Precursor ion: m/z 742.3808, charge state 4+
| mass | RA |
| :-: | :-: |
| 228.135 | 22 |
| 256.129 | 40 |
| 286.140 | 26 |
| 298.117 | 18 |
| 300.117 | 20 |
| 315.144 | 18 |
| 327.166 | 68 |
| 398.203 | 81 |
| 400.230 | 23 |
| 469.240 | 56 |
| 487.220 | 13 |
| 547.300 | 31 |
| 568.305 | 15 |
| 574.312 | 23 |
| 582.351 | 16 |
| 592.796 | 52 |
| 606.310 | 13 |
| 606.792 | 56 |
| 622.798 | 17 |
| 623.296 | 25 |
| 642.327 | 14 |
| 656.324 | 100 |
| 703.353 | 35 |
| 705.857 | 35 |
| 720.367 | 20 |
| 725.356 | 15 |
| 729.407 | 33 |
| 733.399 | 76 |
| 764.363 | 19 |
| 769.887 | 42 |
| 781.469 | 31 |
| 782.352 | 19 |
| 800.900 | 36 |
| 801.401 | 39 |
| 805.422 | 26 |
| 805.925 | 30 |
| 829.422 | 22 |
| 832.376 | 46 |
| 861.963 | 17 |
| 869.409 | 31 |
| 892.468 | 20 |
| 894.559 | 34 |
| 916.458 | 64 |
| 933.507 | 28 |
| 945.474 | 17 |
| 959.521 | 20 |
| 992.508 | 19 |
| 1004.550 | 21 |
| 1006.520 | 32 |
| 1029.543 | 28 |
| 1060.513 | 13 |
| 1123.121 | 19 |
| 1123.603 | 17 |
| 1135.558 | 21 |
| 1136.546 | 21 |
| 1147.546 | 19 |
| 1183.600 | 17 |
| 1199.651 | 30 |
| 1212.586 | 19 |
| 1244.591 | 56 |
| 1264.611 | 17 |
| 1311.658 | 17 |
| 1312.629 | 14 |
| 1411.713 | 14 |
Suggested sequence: GLDISNVKH[Carbamidomethyl]VINFDLPSDIEEYVHR - 0.15; alternatively GLDISNVK[Carbamidomethyl]HVINFDLPSDIEEYVHR - 0.10; alternatively GLDISNVKHVINFD[Carbamidomethyl]LPSDIEEYVHR - 0.05
The fragments leave the site open.
Precursor neutral mass: 2965.494 Da
What each peak is, taking the likeliest candidate: b3 at 286.140 | y4 at 574.312 | y10²⁺ at 622.798 | y10²⁺+i at 623.296 | y5 at 703.353 | b14²⁺ at 805.422 | b14²⁺+i at 805.925 | b15²⁺ at 861.963 | y7 at 945.474 | y8 at 1060.513 | y9 at 1147.546 | y10 at 1244.591

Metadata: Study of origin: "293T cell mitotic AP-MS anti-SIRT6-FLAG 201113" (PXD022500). Sample organism: Homo sapiens. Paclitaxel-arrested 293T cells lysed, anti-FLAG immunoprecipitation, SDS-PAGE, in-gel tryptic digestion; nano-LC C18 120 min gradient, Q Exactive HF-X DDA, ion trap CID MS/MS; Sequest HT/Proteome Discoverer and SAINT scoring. Sample conditions: strain: HEK293T; material: cells; treatment: paclitaxel (mitotic arrest); time: mitosis; medium: DMEM with 10% fetal bovine serum; extract: anti-FLAG immunoprecipitation, in-gel digest. Digested with trypsin. Precursor fragmentation: HCD.